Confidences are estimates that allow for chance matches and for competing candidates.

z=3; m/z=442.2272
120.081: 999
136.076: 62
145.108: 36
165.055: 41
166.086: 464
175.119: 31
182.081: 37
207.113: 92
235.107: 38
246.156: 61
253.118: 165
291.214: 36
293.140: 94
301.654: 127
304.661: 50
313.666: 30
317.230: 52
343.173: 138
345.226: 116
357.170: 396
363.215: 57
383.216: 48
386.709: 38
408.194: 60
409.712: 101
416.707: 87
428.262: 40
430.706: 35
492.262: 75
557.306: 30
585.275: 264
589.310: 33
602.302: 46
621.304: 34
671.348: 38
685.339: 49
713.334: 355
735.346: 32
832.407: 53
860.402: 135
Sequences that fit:
1. (itraq4)-THSDQFLVSF, very strong
Modifications: an iTRAQ 4-plex tag on the N-terminus
Precursor mass error: +1.3 ppm
Share of listed intensity explained: 68%
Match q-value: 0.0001
Protein match: ATP synthase F(1) complex subunit gamma, mitochondrial (Atp5f1c, Q91VR2)
Residues: 144-153
Peptide ends: one end was not made by the enzyme
Fragment assignments:
120.081: 999 <immonium F>
136.076: 62 <unknown>
145.108: 36 <intact tag>
165.055: 41 <unknown>
166.086: 464 <y1>
175.119: 31 <unknown>
182.081: 37 <unknown>
207.113: 92 <unknown>
235.107: 38 <y2-H2O>
246.156: 61 <b1>
253.118: 165 <y2>
291.214: 36 <unknown>
293.140: 94 <b4 2+>
301.654: 127 <unknown>
304.661: 50 <unknown>
313.666: 30 <unknown>
317.230: 52 <unknown>
343.173: 138 <unknown>
345.226: 116 <unknown>
357.170: 396 <b5 2+>
363.215: 57 <unknown>
383.216: 48 <b2>
386.709: 38 <unknown>
408.194: 60 <unknown>
409.712: 101 <unknown>
416.707: 87 <unknown>
428.262: 40 <unknown>
430.706: 35 <b6 2+>
492.262: 75 <unknown>
557.306: 30 <unknown>
585.275: 264 <b4>
589.310: 33 <unknown>
602.302: 46 <unknown>
621.304: 34 <unknown>
671.348: 38 <unknown>
685.339: 49 <a5>
713.334: 355 <b5>
735.346: 32 <unknown>
832.407: 53 <a6>
860.402: 135 <b6>

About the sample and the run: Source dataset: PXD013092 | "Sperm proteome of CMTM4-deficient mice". The sample was prepared from Mus musculus. The sample: material: sperm; itraq mix: Cmtm4 knockout and wild type. Protease used: trypsin. Note that the instrument was Q Exactive.